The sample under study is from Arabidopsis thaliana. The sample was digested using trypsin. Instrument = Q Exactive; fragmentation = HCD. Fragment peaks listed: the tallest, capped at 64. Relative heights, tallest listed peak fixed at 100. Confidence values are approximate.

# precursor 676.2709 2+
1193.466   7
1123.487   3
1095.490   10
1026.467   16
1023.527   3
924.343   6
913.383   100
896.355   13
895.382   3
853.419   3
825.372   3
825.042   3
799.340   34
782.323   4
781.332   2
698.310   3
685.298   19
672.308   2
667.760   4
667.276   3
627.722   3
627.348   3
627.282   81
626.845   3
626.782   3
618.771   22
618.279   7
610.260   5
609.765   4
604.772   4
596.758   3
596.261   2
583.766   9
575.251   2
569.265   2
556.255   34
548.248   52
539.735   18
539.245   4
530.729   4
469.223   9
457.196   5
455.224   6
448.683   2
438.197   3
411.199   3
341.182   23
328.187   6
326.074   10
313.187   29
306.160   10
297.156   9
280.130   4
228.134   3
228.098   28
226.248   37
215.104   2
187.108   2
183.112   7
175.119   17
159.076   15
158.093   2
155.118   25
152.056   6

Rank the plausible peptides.
SAS(ph)INNESYMR
Certainty: 0.99

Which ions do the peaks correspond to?
y(1) 175.119 | y(2) 306.160 | y(3) 469.223 | y(4) 556.255 | y(5) 685.298 | y(6) 799.340 | y(7) 913.383 | y(7)^2 457.196 | y(8) 1026.467 | y(9) 1193.466 | b(2) 159.076 | b(3) 326.074 | y(1)-17 158.093 | y(6)-18 781.332 | y(7)-17 896.355 | y(7)-17^2 448.683 | y(9)-98 1095.490 | y(9)-98^2 548.248 | y(10)-98^2 583.766 | b(3)-98 228.098 | b(4)-98 341.182 | b(5)-98 455.224 | b(6)-98 569.265 | b(7)-98 698.310 | p-98^2 627.282 | p-17^2 667.760 | IN internal 228.134

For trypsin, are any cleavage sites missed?
Zero missed sites.

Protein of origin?
Probable transcriptional regulator SLK2 (SLK2, Q94BP0), residues 93 to 103; number of other genes with the same peptide: 1.

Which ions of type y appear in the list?
y1, y2, y3, y4, y5, y6, y7, y8 and y9.